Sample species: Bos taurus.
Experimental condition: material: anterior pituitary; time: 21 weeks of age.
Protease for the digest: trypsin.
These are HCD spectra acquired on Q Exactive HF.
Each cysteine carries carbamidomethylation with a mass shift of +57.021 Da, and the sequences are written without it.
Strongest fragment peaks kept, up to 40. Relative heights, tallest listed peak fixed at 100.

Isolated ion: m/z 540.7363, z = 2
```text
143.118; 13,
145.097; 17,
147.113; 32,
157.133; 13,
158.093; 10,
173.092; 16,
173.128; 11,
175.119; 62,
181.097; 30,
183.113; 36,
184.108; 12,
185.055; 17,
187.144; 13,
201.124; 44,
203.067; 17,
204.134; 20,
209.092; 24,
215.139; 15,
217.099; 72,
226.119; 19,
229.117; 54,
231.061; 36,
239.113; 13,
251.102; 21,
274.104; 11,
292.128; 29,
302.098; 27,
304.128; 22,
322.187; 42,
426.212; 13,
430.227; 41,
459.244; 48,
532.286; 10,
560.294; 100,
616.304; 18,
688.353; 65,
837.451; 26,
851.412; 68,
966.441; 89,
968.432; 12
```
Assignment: DDAYWPEGK
ID confidence: 99%
Calculated mass: 1079.4560 Da; Mass error: +1.9 ppm; Share of listed intensity explained: 16%; Bonds covered: 6 of 8; Organism: Bos taurus; Observed mass: 1079.458 Da; Order taken from the database: P6-E7
Peak labels:
- y4, 430.227
- b2, 231.061
- y1, 147.113
- b3, 302.098
- y2, 204.134
- y5, 616.304
- a2, 203.067
- a3, 274.104